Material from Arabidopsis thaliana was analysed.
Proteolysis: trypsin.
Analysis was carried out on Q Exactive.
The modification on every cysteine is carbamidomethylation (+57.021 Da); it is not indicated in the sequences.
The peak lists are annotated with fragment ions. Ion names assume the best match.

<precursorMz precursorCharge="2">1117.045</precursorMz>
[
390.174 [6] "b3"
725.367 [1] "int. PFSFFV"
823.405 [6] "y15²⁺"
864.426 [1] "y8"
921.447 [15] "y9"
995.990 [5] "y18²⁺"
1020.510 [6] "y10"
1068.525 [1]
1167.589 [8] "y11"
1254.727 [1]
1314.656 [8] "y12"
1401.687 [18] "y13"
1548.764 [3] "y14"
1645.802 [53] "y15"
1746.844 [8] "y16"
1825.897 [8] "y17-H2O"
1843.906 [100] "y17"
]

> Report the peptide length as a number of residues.
20 residues in total.

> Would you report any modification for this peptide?
Negative.

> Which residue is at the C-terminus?
R, that is, arginine.

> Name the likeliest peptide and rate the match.
- NQFPTPFSFFVGSTFEGAPR (prob. 99%)

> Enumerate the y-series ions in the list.
y8, y9, y10, y11, y12, y13, y14, y15, y16, y17 and y18.